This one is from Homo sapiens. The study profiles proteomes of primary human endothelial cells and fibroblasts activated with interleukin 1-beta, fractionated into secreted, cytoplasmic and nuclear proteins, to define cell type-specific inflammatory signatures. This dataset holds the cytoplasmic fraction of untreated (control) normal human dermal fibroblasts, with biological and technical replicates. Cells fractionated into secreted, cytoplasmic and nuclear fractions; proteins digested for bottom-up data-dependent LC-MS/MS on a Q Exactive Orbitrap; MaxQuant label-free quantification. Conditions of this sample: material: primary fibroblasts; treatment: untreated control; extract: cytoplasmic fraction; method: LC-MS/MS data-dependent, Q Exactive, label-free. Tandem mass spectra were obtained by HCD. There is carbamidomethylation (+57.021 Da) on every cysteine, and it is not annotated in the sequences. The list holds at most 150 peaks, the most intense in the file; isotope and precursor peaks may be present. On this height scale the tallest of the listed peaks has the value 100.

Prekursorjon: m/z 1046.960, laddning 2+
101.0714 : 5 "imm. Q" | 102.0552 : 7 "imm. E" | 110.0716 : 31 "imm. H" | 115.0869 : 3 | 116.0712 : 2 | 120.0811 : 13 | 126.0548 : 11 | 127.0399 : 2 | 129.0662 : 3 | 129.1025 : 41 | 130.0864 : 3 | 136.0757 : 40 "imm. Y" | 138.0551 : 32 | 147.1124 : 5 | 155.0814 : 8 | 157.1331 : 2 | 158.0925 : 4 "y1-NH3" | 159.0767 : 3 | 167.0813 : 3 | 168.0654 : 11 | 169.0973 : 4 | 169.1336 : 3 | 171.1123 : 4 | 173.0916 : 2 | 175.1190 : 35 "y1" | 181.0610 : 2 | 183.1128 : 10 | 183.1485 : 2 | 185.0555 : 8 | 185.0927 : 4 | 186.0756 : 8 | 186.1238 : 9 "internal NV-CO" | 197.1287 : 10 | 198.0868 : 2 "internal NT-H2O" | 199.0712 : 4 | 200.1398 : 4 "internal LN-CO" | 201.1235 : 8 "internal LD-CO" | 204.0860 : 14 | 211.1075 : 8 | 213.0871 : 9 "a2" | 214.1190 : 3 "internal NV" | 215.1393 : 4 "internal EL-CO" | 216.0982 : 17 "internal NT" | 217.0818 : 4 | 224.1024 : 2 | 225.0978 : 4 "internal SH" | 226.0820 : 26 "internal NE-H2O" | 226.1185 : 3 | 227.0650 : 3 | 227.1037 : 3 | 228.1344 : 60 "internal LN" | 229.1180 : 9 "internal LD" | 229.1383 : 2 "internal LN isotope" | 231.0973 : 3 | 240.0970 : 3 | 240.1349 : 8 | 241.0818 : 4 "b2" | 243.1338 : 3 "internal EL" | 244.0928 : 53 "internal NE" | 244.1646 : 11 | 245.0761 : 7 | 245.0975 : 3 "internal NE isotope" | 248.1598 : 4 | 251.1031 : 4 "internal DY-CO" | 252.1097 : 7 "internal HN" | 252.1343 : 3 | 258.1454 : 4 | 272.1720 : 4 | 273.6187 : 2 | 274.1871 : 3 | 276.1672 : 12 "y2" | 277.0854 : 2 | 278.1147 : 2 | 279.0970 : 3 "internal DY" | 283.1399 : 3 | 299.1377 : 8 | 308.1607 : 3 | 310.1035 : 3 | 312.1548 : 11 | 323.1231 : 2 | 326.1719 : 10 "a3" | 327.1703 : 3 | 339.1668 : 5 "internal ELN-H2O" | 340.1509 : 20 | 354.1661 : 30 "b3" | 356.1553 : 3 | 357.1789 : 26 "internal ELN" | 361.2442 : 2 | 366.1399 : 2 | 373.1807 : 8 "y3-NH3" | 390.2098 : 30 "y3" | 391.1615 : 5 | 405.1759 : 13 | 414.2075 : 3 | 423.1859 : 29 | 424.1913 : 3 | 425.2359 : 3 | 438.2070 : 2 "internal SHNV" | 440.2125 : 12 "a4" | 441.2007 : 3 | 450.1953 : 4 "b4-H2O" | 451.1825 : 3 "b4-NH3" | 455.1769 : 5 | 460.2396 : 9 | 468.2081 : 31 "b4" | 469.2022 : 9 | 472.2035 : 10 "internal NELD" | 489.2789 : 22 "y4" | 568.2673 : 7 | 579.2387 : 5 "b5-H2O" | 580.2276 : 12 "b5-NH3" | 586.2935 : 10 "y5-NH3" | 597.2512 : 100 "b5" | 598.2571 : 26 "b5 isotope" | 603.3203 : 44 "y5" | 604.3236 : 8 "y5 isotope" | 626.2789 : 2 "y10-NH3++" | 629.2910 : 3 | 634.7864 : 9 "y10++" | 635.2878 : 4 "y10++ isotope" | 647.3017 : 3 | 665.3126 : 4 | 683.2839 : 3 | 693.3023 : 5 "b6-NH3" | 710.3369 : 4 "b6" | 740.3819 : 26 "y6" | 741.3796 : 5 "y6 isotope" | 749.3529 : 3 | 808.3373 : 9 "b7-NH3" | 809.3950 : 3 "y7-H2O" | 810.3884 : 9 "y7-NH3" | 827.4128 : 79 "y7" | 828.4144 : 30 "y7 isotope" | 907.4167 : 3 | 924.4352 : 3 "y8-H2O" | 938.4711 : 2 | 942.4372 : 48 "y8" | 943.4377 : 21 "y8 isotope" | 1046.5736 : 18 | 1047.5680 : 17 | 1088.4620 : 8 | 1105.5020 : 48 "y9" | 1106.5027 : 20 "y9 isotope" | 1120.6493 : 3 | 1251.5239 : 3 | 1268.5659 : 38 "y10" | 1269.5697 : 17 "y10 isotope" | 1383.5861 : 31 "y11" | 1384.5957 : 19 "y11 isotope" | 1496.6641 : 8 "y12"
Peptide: (-17.03)-QELNELDYYDSHNVNTR, probability 0.99
Mods: cyclisation to pyroglutamate on the N-terminus
Elemental formula: C89H129N25O34
Theoretical neutral mass: 2091.9134 Da
Explained intensity: 70%
Cleavages seen: 15 of 16
Protein: Alpha-actinin-4 (ACTN4, O43707)
Residues: 478-494
Species: Homo sapiens
Observed mass: 2091.905 Da